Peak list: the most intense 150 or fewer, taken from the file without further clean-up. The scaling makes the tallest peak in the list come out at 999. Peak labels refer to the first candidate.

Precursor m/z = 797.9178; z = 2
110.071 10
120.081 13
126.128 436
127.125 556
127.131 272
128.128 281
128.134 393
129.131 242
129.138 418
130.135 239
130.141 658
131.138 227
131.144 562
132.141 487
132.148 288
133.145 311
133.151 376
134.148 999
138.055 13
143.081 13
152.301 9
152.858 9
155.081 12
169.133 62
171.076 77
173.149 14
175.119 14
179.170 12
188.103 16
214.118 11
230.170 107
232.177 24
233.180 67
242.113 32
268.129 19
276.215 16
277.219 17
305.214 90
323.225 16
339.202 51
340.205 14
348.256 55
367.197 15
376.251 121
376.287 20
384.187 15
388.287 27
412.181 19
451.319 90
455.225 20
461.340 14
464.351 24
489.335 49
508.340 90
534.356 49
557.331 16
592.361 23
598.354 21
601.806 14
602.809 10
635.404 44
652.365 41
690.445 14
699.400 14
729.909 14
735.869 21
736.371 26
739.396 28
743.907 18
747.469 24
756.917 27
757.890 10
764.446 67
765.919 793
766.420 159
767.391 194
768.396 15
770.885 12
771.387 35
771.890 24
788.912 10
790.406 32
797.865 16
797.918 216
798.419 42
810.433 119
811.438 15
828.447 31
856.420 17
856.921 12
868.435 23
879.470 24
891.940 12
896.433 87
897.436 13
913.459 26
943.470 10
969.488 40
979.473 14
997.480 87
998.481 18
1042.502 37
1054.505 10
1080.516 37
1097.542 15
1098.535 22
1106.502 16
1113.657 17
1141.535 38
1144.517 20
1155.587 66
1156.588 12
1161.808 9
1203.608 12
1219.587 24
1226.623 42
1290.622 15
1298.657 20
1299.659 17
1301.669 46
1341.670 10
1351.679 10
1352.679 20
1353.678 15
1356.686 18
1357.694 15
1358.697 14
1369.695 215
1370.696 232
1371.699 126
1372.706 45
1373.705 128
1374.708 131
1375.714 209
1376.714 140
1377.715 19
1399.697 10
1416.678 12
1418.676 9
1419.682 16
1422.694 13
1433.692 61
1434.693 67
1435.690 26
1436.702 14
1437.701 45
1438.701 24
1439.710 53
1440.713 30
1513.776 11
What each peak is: y1 +K(tmtpro) at 451.319, y2 +M(ox) at 598.354, y3 +T at 699.400, y4 +E at 828.447, y5 +D at 943.470, y6 +M(diox) at 1106.502, y7 +L at 1219.587, b1 +(tmtpro)-A at 376.251, b2 +L at 489.335, b3 +M(diox) at 652.365, b4 +D at 767.391, b5 +E at 896.433, b6 +T at 997.480, b7 +M(ox) at 1144.517, y2-CH4SO at 534.356, y3-CH4SO at 635.404, y4-CH4SO at 764.446, y4-H2O at 810.433, y5-CH4SO at 879.470, y6-CH4SO at 1042.502, y7-CH4SO at 1155.587, b6-H2O at 979.473, b7-CH4SO at 1080.516, a1 at 348.256, a2 at 461.340, a4 at 739.396, a5 at 868.435, a6 at 969.488, prec-CH4SO(2+) at 765.919, prec-H2O(2+) at 788.912, prec(2+) at 797.918, cleaved tag at 305.214, reporter at 126.128, reporter at 127.125, reporter at 127.131, reporter at 128.128, reporter at 128.134, reporter at 129.131, reporter at 129.138, reporter at 130.135, reporter at 130.141, reporter at 131.138, reporter at 131.144, reporter at 132.141, reporter at 132.148, reporter at 133.145, reporter at 133.151, reporter at 134.148, prec-CH4SO(2+) iso1 at 766.420, b4 iso1 at 768.396, prec(2+) iso1 at 798.419, y4-H2O iso1 at 811.438, b5 iso1 at 897.436, b6 iso1 at 998.481, y7-CH4SO iso1 at 1156.588
Possible peptides:
1) (tmtpro)-ALM(diox)DETM(ox)K(tmtpro) [fairly confident, 90%]
Modified residues: a TMTpro tag on the N-terminus, dioxidation on M3, oxidation on M7 and a TMTpro tag on K8; Bond coverage: 7 of 7; Organism: Homo sapiens; Measured neutral mass: 1593.821 Da; Residues whose order the peaks leave open: none

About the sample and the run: Sampled organism(s): Homo sapiens. The peptides come from proteins digested with trypsin. Fragmentation by HCD; spectra measured on Orbitrap Exploris 480.